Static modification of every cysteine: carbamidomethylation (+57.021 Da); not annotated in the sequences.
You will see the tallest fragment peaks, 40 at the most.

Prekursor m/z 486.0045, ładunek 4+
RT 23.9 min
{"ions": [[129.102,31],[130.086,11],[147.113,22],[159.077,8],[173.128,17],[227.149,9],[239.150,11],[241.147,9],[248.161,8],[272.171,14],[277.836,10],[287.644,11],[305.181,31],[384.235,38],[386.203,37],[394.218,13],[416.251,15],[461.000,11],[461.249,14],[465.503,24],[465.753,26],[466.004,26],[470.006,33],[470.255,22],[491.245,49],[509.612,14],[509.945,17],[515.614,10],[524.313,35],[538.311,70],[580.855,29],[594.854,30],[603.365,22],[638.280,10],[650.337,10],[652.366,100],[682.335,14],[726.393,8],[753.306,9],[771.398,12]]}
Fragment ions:
- 147.113: y1 +K
- 248.161: y2 +T
- 305.181: y3 +G
- 491.245: y5 +GE
- 638.280: y6 +M[+15.9949]
- 753.306: y7 +D
- 682.335: y12^2
- 384.235: b3 +VRQ
- 241.147: b4^2 +P
- 416.251: b7^2 +PPR
- 277.836: b7^3
- 538.311: b9^2 +PF
- 594.854: b10^2 +L
- 652.366: b11^2 +D
- 129.102: y1-H2O
- 130.086: y1-NH3
- 650.337: y12-CH4SO^2
- 239.150: b2-NH3
- 470.006: p-CH4SO^4
- 159.077: internal GT
- 726.393: internal PRPFLD
- 470.255: p-CH4SO^4 13C
Possible peptides:
#1 VRQPPPRPFLDM[+15.9949]GEGTK - confident, 99%
PTMs: oxidation on M12; Intensity explained: 62%; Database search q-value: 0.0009; Neutral mass: 1939.989 Da

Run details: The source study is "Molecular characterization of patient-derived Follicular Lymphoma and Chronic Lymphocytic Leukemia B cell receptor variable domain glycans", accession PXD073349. The sample originates from Homo sapiens. The sample: material: B cell receptor immunoglobulin (gel band); isotype: IgG. The digesting enzyme was trypsin. Instrument of acquisition: Orbitrap Exploris 480.